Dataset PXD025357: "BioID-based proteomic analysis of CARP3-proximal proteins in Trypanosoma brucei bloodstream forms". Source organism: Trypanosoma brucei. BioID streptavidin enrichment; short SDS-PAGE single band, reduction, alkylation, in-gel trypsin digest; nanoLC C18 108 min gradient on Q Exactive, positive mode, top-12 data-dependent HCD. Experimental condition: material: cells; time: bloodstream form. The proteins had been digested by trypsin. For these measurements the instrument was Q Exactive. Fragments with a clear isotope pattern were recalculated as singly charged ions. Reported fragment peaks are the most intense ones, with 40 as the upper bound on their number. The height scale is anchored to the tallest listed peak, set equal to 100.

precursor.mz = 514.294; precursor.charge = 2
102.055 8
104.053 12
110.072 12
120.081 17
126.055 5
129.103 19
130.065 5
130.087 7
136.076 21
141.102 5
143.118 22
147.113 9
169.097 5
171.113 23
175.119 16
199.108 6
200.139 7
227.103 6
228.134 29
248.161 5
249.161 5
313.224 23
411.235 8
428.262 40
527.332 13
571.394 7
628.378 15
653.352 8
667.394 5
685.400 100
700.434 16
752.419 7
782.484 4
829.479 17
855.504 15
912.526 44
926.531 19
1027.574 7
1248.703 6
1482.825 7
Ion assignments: [(175.119, "y1+"), (571.394, "y5+"), (700.434, "y6+"), (829.479, "y7+"), (926.531, "y8+"), (199.108, "b2+"), (171.113, "a2+"), (1027.574, "precursor+"), (102.055, "immonium E")]
Interpretation: TPEEAVLLR
Conf.: 99%
Mods: none | Calculated monoisotopic mass: 1026.5710 Da | Backbone bonds with an ion: 5 of 8 | Protein: Nuclear pore complex protein (Tb11.02.0460, Q386L6) | Protein positions: 168-176 | Protein's organism: Trypanosoma brucei | Measured neutral mass: 1026.573 Da